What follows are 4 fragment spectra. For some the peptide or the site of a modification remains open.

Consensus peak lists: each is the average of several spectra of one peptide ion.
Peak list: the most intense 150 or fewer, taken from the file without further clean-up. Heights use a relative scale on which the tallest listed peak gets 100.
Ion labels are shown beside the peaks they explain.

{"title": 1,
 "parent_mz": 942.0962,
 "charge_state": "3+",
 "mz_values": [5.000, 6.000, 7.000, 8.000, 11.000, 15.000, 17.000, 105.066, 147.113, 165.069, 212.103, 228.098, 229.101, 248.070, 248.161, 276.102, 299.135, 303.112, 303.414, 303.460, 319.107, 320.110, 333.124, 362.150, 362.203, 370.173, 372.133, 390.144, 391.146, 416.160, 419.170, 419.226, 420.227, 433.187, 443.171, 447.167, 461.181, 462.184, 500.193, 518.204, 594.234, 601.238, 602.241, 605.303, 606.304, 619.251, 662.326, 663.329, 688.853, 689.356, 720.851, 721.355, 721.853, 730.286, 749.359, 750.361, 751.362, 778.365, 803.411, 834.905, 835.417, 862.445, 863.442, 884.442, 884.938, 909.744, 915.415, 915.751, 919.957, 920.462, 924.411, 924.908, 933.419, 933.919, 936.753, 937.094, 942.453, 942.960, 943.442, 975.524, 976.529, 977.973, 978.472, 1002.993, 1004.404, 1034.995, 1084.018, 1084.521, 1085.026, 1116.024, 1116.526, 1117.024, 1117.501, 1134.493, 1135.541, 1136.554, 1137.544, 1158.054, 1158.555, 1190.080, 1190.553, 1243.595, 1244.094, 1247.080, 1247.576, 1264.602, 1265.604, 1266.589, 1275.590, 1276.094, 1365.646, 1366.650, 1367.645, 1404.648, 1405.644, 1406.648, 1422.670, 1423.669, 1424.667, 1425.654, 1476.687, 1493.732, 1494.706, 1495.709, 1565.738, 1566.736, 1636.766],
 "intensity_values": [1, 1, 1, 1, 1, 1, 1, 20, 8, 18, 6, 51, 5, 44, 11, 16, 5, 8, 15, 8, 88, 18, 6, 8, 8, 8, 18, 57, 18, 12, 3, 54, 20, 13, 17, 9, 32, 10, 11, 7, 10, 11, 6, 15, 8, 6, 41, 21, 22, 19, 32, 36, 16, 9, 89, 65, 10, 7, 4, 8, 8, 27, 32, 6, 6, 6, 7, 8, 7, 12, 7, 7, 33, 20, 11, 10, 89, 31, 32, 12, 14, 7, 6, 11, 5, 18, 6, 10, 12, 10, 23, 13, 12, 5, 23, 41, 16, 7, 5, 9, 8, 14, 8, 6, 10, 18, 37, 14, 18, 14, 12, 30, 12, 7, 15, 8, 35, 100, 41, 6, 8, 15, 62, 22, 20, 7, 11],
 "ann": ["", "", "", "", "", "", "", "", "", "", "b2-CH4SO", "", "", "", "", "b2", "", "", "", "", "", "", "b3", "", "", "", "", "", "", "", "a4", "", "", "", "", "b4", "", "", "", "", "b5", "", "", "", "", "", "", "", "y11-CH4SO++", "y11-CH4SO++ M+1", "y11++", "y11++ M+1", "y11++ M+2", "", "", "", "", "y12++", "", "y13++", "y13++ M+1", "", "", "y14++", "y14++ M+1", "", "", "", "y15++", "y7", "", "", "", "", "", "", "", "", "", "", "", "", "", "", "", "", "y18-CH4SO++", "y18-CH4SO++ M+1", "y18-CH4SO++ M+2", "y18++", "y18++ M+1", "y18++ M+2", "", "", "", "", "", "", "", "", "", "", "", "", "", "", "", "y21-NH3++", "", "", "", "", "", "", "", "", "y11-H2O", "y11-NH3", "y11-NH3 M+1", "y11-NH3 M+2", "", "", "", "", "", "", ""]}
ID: M(+15.99)QGNFYNDAVIDPYM(+15.99)LERAEIM(+15.99)R - high, 90%
Modified residues: oxidation on M1, oxidation on M15 and oxidation on M22 | Residues the ladder does not order: M1-Q2, Y6-D8, P13-L16, E17-R23

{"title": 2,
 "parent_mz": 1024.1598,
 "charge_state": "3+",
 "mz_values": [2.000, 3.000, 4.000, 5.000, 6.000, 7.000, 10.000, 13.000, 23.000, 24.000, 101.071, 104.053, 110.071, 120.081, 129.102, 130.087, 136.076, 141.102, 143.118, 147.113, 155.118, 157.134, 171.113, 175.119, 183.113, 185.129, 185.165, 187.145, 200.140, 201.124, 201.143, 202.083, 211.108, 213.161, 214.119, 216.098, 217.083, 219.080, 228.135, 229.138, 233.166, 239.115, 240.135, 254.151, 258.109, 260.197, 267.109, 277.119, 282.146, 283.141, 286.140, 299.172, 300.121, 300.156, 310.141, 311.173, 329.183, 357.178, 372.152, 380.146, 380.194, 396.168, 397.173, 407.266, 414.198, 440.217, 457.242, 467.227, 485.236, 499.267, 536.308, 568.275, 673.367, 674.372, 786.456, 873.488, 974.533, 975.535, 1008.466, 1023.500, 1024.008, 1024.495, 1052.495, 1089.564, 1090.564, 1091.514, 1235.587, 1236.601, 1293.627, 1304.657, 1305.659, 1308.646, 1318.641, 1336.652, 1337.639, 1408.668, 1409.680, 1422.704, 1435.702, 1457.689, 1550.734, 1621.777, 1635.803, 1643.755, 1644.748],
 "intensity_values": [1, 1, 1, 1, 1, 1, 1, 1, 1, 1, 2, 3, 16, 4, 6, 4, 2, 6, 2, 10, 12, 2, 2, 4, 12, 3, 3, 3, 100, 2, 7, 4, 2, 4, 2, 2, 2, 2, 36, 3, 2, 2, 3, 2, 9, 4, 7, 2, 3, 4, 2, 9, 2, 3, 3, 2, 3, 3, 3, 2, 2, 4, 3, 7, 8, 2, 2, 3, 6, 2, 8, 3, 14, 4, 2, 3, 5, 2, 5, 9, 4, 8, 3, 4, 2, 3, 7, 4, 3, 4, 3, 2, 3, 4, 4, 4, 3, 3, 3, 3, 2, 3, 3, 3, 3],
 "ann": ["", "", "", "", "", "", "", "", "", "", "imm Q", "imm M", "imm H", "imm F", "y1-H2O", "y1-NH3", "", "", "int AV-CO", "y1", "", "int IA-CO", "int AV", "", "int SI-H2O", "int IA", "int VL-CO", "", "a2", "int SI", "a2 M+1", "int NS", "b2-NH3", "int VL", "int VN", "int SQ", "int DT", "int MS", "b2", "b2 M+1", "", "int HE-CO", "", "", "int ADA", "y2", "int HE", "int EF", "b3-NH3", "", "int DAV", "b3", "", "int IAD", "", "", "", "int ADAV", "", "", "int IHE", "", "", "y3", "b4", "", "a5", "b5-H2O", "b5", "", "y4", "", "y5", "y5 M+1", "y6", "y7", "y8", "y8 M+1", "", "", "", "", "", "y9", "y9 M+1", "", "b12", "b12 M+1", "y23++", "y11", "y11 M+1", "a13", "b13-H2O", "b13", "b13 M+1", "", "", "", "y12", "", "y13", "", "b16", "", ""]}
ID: NIADAVNSVLTDTIADMSQDTSIHEFIK and a sodium ion in place of a proton (+21.982 Da), position not fixed by the fragments - very high, 99%

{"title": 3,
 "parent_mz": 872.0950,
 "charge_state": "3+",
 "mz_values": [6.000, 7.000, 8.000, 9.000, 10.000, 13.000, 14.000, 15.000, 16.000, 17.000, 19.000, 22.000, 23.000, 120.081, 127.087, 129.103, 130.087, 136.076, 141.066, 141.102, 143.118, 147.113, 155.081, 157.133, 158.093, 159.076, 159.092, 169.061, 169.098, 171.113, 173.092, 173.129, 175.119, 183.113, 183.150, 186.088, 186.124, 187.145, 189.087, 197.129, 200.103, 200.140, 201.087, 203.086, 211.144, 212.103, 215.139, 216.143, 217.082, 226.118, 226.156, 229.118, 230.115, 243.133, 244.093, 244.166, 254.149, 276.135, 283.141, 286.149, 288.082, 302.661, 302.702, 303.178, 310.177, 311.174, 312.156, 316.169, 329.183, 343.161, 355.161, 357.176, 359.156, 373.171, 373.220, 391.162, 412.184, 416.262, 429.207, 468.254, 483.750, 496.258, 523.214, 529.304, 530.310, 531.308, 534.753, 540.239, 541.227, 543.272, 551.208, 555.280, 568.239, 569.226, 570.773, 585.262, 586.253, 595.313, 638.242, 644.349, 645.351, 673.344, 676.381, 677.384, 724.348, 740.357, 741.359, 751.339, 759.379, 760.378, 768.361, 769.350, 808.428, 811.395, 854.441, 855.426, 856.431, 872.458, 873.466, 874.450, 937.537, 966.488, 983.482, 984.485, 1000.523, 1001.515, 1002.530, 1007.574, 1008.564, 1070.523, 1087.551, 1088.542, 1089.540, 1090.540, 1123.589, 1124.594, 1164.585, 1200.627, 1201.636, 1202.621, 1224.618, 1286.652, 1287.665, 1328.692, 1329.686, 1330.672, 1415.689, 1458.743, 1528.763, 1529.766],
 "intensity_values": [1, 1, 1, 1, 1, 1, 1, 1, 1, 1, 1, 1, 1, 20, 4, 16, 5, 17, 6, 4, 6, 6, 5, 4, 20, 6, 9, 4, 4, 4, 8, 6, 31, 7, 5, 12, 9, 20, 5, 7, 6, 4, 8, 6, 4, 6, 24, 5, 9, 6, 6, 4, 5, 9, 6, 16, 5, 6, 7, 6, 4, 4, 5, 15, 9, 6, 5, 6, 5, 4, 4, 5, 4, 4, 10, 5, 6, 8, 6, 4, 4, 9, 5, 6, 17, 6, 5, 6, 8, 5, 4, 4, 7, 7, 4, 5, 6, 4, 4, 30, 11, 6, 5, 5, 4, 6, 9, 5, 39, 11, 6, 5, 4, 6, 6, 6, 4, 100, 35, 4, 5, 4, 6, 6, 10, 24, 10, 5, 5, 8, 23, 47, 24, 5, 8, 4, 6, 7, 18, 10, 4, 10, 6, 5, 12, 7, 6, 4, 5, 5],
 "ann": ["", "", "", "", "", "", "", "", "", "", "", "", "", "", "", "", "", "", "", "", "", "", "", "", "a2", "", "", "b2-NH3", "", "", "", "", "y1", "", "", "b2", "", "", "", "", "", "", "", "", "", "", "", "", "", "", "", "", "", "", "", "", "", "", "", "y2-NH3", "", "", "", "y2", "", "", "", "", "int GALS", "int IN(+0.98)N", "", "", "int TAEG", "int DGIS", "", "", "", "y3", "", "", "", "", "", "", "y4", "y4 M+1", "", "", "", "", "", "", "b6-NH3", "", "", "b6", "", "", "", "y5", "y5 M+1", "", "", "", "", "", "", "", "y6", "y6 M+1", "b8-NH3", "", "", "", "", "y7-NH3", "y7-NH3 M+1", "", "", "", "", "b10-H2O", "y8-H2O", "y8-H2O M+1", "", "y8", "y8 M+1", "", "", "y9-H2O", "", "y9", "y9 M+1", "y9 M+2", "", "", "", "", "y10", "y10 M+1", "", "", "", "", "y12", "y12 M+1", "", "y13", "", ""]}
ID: NANDGISLAQTAEGALSEIN(+0.98)NNLQR - moderate, 70%; alternatively NAN(+0.98)DGISLAQTAEGALSEINNNLQR - very low, 20%; alternatively NANDGISLAQTAEGALSEINN(+0.98)NLQR - very low, 5%
Too few site-determining ions to place the modification firmly.

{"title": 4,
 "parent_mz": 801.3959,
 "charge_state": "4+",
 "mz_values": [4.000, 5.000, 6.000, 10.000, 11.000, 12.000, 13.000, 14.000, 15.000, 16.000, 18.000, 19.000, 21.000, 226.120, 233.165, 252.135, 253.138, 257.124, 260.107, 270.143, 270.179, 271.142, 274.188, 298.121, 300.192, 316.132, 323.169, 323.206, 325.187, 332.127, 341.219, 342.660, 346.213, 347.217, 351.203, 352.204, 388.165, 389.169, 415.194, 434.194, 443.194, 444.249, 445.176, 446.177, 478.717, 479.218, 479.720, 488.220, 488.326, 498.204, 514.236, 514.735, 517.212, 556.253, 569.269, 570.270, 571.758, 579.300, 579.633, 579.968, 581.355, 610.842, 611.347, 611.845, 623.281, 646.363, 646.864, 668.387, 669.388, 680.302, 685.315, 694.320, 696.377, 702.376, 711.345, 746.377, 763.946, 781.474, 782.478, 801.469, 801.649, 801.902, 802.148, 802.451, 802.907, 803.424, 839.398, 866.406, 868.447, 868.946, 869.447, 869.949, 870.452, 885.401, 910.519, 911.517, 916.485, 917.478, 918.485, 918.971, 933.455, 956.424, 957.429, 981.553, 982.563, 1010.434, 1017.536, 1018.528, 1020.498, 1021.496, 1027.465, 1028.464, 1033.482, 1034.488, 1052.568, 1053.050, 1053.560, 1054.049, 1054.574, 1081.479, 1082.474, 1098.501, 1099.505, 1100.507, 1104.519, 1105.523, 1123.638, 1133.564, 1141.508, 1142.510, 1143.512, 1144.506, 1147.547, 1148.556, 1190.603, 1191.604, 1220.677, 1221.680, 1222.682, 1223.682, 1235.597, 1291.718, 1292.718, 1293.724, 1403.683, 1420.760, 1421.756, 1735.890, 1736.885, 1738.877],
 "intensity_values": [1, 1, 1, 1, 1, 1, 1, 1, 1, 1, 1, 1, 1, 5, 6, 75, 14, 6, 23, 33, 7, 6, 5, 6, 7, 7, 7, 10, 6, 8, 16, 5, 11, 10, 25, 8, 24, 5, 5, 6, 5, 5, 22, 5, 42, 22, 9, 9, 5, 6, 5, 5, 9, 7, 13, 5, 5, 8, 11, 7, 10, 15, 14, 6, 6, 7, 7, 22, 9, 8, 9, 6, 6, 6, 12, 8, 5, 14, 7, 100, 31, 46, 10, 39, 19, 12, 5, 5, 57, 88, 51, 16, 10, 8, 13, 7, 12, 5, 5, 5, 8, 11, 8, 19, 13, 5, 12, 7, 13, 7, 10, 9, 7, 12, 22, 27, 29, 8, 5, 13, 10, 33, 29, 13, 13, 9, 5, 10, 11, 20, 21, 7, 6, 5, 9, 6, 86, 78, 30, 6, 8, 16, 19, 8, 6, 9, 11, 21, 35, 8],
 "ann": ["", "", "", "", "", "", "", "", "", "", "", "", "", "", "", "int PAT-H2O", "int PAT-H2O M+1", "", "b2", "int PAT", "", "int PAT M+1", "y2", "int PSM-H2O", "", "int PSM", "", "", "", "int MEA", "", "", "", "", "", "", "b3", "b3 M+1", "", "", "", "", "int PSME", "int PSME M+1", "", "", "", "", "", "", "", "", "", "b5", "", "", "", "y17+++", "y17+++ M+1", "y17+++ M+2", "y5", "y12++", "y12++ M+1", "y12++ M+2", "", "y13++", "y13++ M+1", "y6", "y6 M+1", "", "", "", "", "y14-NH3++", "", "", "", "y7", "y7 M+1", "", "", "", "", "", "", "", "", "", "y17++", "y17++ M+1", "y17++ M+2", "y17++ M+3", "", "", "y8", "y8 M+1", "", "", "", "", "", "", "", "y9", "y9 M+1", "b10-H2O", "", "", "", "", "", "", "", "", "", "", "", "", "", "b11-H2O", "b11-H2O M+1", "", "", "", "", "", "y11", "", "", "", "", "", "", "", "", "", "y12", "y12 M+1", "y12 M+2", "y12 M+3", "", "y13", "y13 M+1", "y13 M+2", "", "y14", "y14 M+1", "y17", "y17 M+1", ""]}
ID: MQQPAQSN(+0.98)AAAPATVPSMEAPAAAEISGHIVR - high, 90%
Modified residues: deamidation on N8 | Residues the ladder does not order: M1-Q2, P4-A5, Q6-V15, P16-M18, G28-I30, V31-R32

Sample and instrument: Sampled organism(s): Escherichia coli. Which fragmentation method? HCD.